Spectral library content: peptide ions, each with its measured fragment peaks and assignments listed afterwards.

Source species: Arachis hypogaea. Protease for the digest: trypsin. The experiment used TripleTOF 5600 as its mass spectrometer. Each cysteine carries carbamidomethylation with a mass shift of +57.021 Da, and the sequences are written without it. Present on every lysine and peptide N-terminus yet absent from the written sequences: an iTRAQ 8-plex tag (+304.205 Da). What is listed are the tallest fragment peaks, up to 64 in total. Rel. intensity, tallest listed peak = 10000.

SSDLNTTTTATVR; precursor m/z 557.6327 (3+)
* mz:110.071 ab:3447
* mz:136.077 ab:1378
* mz:138.037 ab:1646
* mz:141.102 ab:1066
* mz:143.097 ab:1747
* mz:145.099 ab:1700
* mz:147.109 ab:1250
* mz:149.117 ab:965
* mz:153.107 ab:1270
* mz:158.094 ab:1066 (y1-NH3+)
* mz:159.104 ab:1260
* mz:161.110 ab:1277
* mz:163.096 ab:918
* mz:163.113 ab:1028
* mz:167.081 ab:949
* mz:175.117 ab:3354 (y1+)
* mz:185.095 ab:1002
* mz:188.100 ab:892
* mz:201.125 ab:1063
* mz:201.182 ab:4954
* mz:203.181 ab:1691
* mz:205.196 ab:1012
* mz:219.195 ab:3640
* mz:221.190 ab:1260
* mz:223.198 ab:901
* mz:257.160 ab:1223 (y2-NH3+)
* mz:305.217 ab:1445
* mz:323.221 ab:2839
* mz:355.172 ab:1416
* mz:375.241 ab:1130 (y3+)
* mz:376.246 ab:2003
* mz:388.281 ab:848
* mz:392.252 ab:1024 (b1+)
* mz:404.768 ab:947
* mz:404.782 ab:1021
* mz:434.263 ab:1021
* mz:446.264 ab:1470 (y4+)
* mz:446.290 ab:1340
* mz:451.311 ab:2197
* mz:451.330 ab:1250
* mz:479.275 ab:1085 (b2+)
* mz:522.341 ab:871
* mz:538.346 ab:2693
* mz:547.320 ab:3750 (y5+)
* mz:548.283 ab:854
* mz:548.362 ab:1075
* mz:594.302 ab:10000 (b3+)
* mz:595.323 ab:883
* mz:604.348 ab:920
* mz:608.365 ab:812
* mz:648.350 ab:1572
* mz:648.377 ab:3032 (y6+)
* mz:705.384 ab:855
* mz:707.365 ab:1415
* mz:707.403 ab:1378
* mz:748.495 ab:1616
* mz:749.412 ab:1581 (y7+)
* mz:749.445 ab:938
* mz:809.533 ab:1064
* mz:850.474 ab:1121 (y8+)
* mz:904.479 ab:1088 (b6-H2O+)
* mz:964.520 ab:1087 (y9+)
* mz:1034.631 ab:918
* mz:1162.730 ab:1021
Chance of being right: 0.99

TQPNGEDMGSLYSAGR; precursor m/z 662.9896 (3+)
* mz:104.052 ab:1934 (immonium M)
* mz:110.068 ab:2690
* mz:136.077 ab:5107 (immonium Y)
* mz:143.100 ab:3071
* mz:145.104 ab:2798
* mz:147.107 ab:1825
* mz:158.091 ab:2039 (y1-NH3+)
* mz:160.087 ab:1829
* mz:161.112 ab:2139
* mz:163.111 ab:2820
* mz:175.115 ab:2250
* mz:201.180 ab:6440
* mz:203.180 ab:3003
* mz:212.107 ab:3147
* mz:215.119 ab:2155
* mz:219.193 ab:3245
* mz:221.196 ab:1829
* mz:259.093 ab:2366
* mz:305.212 ab:1707
* mz:305.214 ab:2681 (intact tag)
* mz:323.223 ab:2893
* mz:353.149 ab:1175
* mz:355.163 ab:1227
* mz:362.233 ab:3569
* mz:373.190 ab:1376 (y4-NH3+)
* mz:376.251 ab:1501
* mz:381.139 ab:2404
* mz:388.249 ab:8276
* mz:390.211 ab:3972 (y4+)
* mz:399.136 ab:1305
* mz:405.274 ab:1390
* mz:406.259 ab:5693 (b1+)
* mz:420.243 ab:1390
* mz:423.268 ab:1281
* mz:451.308 ab:1930
* mz:451.323 ab:1930
* mz:451.335 ab:1205
* mz:468.272 ab:1797
* mz:488.317 ab:1175
* mz:490.302 ab:1171
* mz:496.187 ab:1285
* mz:513.196 ab:1920 (int(PNGED))
* mz:516.315 ab:3108 (b2-H2O+)
* mz:534.300 ab:3667
* mz:534.323 ab:10000 (b2+)
* mz:536.248 ab:1304 (y5-NH3+)
* mz:553.268 ab:5703 (y5+)
* mz:553.286 ab:5483
* mz:590.382 ab:1285
* mz:666.360 ab:2345 (y6+)
* mz:720.414 ab:2876
* mz:735.393 ab:1820 (y7-H2O+)
* mz:753.398 ab:3530 (y7+)
* mz:793.399 ab:1284 (y8-NH3+)
* mz:810.404 ab:6040 (y8+)
* mz:810.435 ab:5576
* mz:810.456 ab:1957
* mz:932.511 ab:1338
* mz:941.424 ab:1385
* mz:941.464 ab:2361 (y9+)
* mz:1029.487 ab:1599 (b7-NH3+)
* mz:1046.509 ab:2625 (b7+)
* mz:1056.467 ab:1934 (y10+)
* mz:1057.490 ab:1976
Chance of being right: 0.99

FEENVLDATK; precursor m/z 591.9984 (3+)
* mz:102.055 ab:307 (immonium E)
* mz:136.075 ab:758
* mz:141.097 ab:1012
* mz:143.102 ab:1063
* mz:145.102 ab:1317
* mz:147.108 ab:898
* mz:159.078 ab:513
* mz:161.112 ab:321
* mz:163.112 ab:314
* mz:186.122 ab:279
* mz:188.110 ab:311
* mz:201.183 ab:2572
* mz:203.185 ab:969
* mz:205.191 ab:292
* mz:219.193 ab:2386
* mz:221.195 ab:739
* mz:223.203 ab:294
* mz:226.083 ab:576 (int(EN-H2O))
* mz:229.119 ab:632 (int(LD))
* mz:244.093 ab:338 (int(EN))
* mz:259.094 ab:339 (int(EE))
* mz:305.211 ab:1529 (intact tag)
* mz:355.127 ab:427
* mz:418.294 ab:669
* mz:424.284 ab:708 (a1+)
* mz:451.315 ab:4109 (y1+)
* mz:452.282 ab:4211 (b1+)
* mz:462.249 ab:300
* mz:501.336 ab:379
* mz:519.331 ab:308
* mz:552.366 ab:2729 (y2+)
* mz:553.325 ab:352 (a2+)
* mz:553.341 ab:382
* mz:581.322 ab:3224 (b2+)
* mz:605.393 ab:288 (y3-H2O+)
* mz:623.404 ab:2066 (y3+)
* mz:682.379 ab:514 (a3+)
* mz:682.411 ab:605
* mz:710.362 ab:3326 (b3+)
* mz:710.391 ab:841
* mz:720.401 ab:445
* mz:720.439 ab:276
* mz:738.429 ab:2983 (y4+)
* mz:739.417 ab:437
* mz:739.445 ab:366
* mz:796.393 ab:576
* mz:796.430 ab:562
* mz:796.452 ab:278
* mz:807.392 ab:367 (b4-NH3+)
* mz:823.402 ab:370
* mz:824.407 ab:10000 (b4+)
* mz:824.431 ab:3117
* mz:851.506 ab:857 (y5+)
* mz:851.535 ab:306
* mz:895.453 ab:340
* mz:895.478 ab:418 (a5+)
* mz:895.501 ab:412
* mz:923.445 ab:429
* mz:923.463 ab:703
* mz:923.470 ab:2172 (b5+)
* mz:923.499 ab:1494
* mz:1401.815 ab:288
* mz:1498.850 ab:587
* mz:1498.889 ab:294
Chance of being right: 0.99

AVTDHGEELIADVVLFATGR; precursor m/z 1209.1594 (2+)
* mz:143.101 ab:112
* mz:175.121 ab:248 (y1+)
* mz:201.183 ab:132
* mz:219.192 ab:110
* mz:290.148 ab:254
* mz:376.249 ab:864 (b1+)
* mz:405.180 ab:100
* mz:475.314 ab:343 (b2+)
* mz:576.371 ab:158 (b3+)
* mz:632.307 ab:121
* mz:691.375 ab:338
* mz:691.399 ab:472 (b4+)
* mz:828.463 ab:124 (b5+)
* mz:850.403 ab:207
* mz:862.505 ab:139 (y8+)
* mz:862.528 ab:260
* mz:1048.583 ab:168 (y10+)
* mz:1048.625 ab:108
* mz:1049.509 ab:159
* mz:1143.562 ab:107 (b8+)
* mz:1161.666 ab:109 (y11+)
* mz:1200.132 ab:127 (parent-H2O++)
* mz:1310.659 ab:109
* mz:2399.329 ab:254
* mz:2417.321 ab:10000 (parent+)
Chance of being right: 0.99

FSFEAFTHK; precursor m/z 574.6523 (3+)
* mz:110.071 ab:10000 (immonium H)
* mz:136.077 ab:2163
* mz:139.088 ab:902
* mz:141.092 ab:1335
* mz:141.104 ab:890
* mz:143.103 ab:3606
* mz:145.106 ab:2671
* mz:147.109 ab:2156
* mz:149.117 ab:894
* mz:153.108 ab:961
* mz:159.091 ab:1412
* mz:159.104 ab:1889
* mz:161.112 ab:1522
* mz:163.114 ab:1076
* mz:165.118 ab:854
* mz:175.120 ab:1257
* mz:201.182 ab:8662
* mz:203.182 ab:1964
* mz:205.191 ab:1222
* mz:207.112 ab:975 (int(SF-CO))
* mz:219.194 ab:3898
* mz:235.107 ab:925 (int(SF))
* mz:239.116 ab:1263 (int(TH))
* mz:249.129 ab:817
* mz:259.092 ab:935
* mz:304.233 ab:894
* mz:305.208 ab:2858
* mz:364.160 ab:852
* mz:370.198 ab:1021
* mz:418.300 ab:1308
* mz:419.253 ab:965
* mz:424.294 ab:1157 (a1+)
* mz:435.201 ab:739
* mz:451.318 ab:9338 (y1+)
* mz:451.351 ab:705
* mz:452.275 ab:5858 (b1+)
* mz:452.299 ab:1633
* mz:511.316 ab:925 (a2+)
* mz:521.307 ab:3190 (b2-H2O+)
* mz:533.323 ab:1375
* mz:539.284 ab:1011
* mz:539.318 ab:4254 (b2+)
* mz:588.378 ab:4085 (y2+)
* mz:588.384 ab:2637
* mz:658.382 ab:1409 (a3+)
* mz:668.359 ab:812
* mz:668.378 ab:1298 (b3-H2O+)
* mz:686.382 ab:2187 (b3+)
* mz:686.410 ab:926
* mz:689.412 ab:739
* mz:689.428 ab:2302 (y3+)
* mz:780.425 ab:701
* mz:787.446 ab:1406
* mz:815.374 ab:746
* mz:815.419 ab:6019 (b4+)
* mz:815.445 ab:1762
* mz:867.499 ab:1112
* mz:886.432 ab:1573
* mz:886.452 ab:3671 (b5+)
* mz:886.475 ab:2881
* mz:886.502 ab:1612
* mz:1033.505 ab:775
* mz:1033.566 ab:861
* mz:1721.926 ab:2315
Chance of being right: 0.99